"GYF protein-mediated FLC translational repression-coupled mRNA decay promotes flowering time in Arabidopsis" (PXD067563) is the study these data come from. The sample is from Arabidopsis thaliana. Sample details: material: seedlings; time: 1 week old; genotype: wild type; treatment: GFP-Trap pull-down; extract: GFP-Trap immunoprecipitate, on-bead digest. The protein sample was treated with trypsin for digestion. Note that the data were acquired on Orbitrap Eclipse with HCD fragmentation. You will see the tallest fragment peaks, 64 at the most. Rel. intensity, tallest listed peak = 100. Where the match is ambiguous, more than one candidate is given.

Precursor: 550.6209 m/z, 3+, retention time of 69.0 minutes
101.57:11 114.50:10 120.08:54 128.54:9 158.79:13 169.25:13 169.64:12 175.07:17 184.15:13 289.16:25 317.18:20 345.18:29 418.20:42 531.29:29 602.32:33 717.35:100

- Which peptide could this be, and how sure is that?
  - SSGIIINTFDALENR (prob. 99%)

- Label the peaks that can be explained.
  immonium F 120.08
b2 175.07
y2 289.16
a4 317.18
b4 345.18
y3 418.20
y4 531.29
y5 602.32
y6 717.35

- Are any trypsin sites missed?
  None were missed.

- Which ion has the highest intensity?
  Assignment for m/z 717.35: y6, i.e. the last 6 residues (DALENR), charge 1+.